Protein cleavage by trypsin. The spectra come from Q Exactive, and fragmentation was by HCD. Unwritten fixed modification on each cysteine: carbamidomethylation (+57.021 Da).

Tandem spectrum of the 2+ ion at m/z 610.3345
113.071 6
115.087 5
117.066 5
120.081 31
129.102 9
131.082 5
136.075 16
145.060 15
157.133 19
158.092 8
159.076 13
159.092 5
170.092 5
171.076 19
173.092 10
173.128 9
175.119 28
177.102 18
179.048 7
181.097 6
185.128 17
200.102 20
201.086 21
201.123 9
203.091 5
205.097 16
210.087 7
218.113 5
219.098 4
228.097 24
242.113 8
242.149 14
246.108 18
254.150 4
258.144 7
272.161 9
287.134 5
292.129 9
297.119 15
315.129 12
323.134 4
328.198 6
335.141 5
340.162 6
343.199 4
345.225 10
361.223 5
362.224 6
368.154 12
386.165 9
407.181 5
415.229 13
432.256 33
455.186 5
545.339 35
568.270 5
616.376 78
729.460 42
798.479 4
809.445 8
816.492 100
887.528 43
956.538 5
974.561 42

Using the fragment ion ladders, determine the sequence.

Charge 2+ and m/z 610.3345 put the neutral mass of the precursor at 1218.654 Da.

Reading the y ions from the C-terminus, with water plus a proton (19.018) as the start:
y1 175.119: +156.101 = R
y3 345.225: +170.106 = a gap that fits A + V, or G + L/I (order open)
y4 432.256: +87.031 = S
y5 545.339: +113.083 = L/I
y6 616.376: +71.037 = A
y7 729.460: +113.084 = L/I
y8 816.492: +87.032 = S
y9 887.528: +71.036 = A
y10 974.561: +87.033 = S
Going from the last y ion to the whole peptide (MH+): 245.10 = a gap that fits M + N (order open)

The b ions, taken from the N-terminus, build up from a proton (1.007):
b2 145.060: +144.053 = a gap that fits G + S (order open)
b3 246.108: +101.048 = T

Partial sequence: (144.053 Da)TSASLALS(170.106 Da)R. L is written for L/I.

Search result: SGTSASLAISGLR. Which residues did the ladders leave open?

The gap of 144.053 is SG, calculated 144.053.
The gap of 170.106 is GL, calculated 170.106.
Total: 1218.657 Da calculated, 1218.654 Da from the precursor.

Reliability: almost certain
Annotated peaks:
117.066	a2
131.082	GT-CO internal
145.060	b2
157.133	LA-CO internal
158.092	y1-NH3
159.076	GT internal
173.128	SL-CO internal
175.119	y1
185.128	LA internal
201.123	SL internal
218.113	a3
228.097	b3-H2O
246.108	b3
254.150	ASL-H2O internal
258.144	ISG internal
272.161	ASL internal
315.129	b4-H2O
328.198	y3-NH3
343.199	ASLA internal
345.225	y3
386.165	b5-H2O
415.229	y4-NH3
432.256	y4
545.339	y5
616.376	y6
729.460	y7
798.479	y8-H2O
816.492	y8
887.528	y9
974.561	y10